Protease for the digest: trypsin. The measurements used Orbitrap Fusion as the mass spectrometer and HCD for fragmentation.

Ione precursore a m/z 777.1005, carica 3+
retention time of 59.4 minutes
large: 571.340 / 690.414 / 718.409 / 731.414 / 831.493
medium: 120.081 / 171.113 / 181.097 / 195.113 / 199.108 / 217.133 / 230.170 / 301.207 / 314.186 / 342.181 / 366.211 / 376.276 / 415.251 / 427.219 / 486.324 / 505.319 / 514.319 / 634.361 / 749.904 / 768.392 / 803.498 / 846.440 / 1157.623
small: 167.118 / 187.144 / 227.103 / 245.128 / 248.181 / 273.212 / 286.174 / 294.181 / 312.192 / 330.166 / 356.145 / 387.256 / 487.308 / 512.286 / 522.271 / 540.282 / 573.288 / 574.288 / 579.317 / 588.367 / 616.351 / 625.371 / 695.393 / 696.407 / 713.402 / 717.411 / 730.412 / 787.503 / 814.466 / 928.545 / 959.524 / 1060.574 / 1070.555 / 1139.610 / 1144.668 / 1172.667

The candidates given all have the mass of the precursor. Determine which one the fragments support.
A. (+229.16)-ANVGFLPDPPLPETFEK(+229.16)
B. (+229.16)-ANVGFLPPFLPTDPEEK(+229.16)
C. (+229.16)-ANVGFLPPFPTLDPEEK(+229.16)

(+229.16)-ANVGFLPPFPTLDPEEK(+229.16), choice C.

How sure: almost certain, 99%
Fragment assignments: {"imm F": 120.081, "internal PP-CO": 167.118, "internal PT-CO": 171.113, "internal PT-H2O": 181.097, "internal PP": 195.113, "internal PT": 199.108, "internal PF-CO": 217.133, "internal PE": 227.103, "intact tag": 230.170, "internal PF": 245.128, "a1": 273.212, "internal PTL-H2O": 294.181, "b1": 301.207, "internal PTL": 312.192, "internal TLD": 330.166, "internal PPF": 342.181, "internal PEE": 356.145, "y4^2": 366.211, "y1": 376.276, "a2": 387.256, "b2": 415.251, "internal PTLD": 427.219, "a3": 486.324, "y2-H2O": 487.308, "y2": 505.319, "b3": 514.319, "internal PPFPT": 540.282, "b4": 571.340, "y8^2": 579.317, "y3-H2O": 616.351, "y3": 634.361, "a5": 690.414, "y4-H2O": 713.402, "b5": 718.409, "y4": 731.414, "y11^2": 749.904, "a6": 803.498, "b6-NH3": 814.466, "b6": 831.493, "y5": 846.440, "b7": 928.545, "y6": 959.524, "y7": 1060.574, "y8-H2O": 1139.610, "a9": 1144.668, "y8": 1157.623, "b9": 1172.667}